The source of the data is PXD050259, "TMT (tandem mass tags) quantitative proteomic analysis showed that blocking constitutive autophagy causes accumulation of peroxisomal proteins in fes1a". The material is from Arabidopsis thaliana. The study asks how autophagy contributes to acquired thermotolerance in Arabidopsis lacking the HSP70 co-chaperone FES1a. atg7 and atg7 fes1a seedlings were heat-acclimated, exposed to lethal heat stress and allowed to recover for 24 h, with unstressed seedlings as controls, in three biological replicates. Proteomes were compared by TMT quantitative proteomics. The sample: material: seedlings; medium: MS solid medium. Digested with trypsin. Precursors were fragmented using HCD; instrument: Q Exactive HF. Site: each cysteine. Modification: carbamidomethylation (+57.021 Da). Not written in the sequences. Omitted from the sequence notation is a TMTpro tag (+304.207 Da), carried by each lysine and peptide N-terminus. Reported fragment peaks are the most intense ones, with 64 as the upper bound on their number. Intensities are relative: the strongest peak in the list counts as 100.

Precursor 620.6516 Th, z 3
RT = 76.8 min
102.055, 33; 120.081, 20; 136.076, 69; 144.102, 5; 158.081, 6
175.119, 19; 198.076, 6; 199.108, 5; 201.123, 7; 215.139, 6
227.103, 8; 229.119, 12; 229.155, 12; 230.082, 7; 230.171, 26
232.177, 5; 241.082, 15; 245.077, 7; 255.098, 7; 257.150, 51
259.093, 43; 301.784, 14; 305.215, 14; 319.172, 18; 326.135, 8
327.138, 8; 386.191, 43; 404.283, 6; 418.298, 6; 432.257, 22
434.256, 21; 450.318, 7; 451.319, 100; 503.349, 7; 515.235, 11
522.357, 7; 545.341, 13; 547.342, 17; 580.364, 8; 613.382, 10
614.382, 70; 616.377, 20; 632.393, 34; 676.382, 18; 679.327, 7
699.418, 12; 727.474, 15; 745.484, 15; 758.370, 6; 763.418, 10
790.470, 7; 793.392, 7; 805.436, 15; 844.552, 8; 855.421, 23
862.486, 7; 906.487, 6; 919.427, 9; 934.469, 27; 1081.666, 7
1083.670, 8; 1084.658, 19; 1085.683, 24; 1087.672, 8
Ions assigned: 175.119 = y_1; 319.172 = y_3; 432.257 = y_4; 545.341 = y_5; 616.377 = y_6; 763.418 = y_7; 434.256 = b_1; 547.342 = b_2; 676.382 = b_3; 805.436 = b_4; 934.469 = b_5; 699.418 = y_7-64; 102.055 = imm. E; 136.076 = imm. Y; 305.215 = tag ion
What it could be:
1. ELEEEYM[Oxidation]ALIGSR (0.99)
Modifications: oxidation on M7
Formula: C74[13C]7H131N17[15N]2O28S
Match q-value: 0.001
Precursor neutral mass: 1858.933 Da
Residues whose order the peaks leave open: G11-S12